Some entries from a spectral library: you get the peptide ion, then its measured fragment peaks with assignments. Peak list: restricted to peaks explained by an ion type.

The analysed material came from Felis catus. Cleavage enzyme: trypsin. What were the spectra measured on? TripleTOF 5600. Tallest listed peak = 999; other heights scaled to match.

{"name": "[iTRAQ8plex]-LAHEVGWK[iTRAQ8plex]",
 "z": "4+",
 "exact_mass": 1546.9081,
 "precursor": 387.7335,
 "peaks": {"110.071": [924, "imm. H"], "159.091": [999, "imm. W"], "313.699": [161, "b3++"], "338.144": [84, "internal AHE"], "348.168": [39, "internal HEV-H2O"], "366.174": [52, "internal HEV"], "390.305": [104, "a1"], "418.294": [454, "b1"], "451.311": [183, "y1"], "461.336": [39, "a2"], "489.341": [391, "b2"], "598.394": [62, "a3"], "626.393": [71, "b3"], "755.433": [42, "b4"], "911.529": [35, "b6"]}}
Assignment confidence: 0.95

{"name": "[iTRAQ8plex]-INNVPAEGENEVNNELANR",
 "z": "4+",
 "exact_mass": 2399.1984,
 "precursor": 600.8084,
 "peaks": {"158.095": [211, "y1-NH3"], "175.119": [476, "y1"], "272.135": [101, "y2-NH3"], "298.137": [135, "internal PAE"], "305.214": [417, "tag ion"], "360.196": [203, "y3"], "390.297": [95, "a1"], "418.298": [459, "b1"], "532.338": [532, "b2"], "646.386": [999, "b3"], "745.451": [110, "b4"], "830.408": [247, "y7"], "929.495": [160, "y8"], "1172.572": [145, "y10"]}}
Assignment confidence: 0.99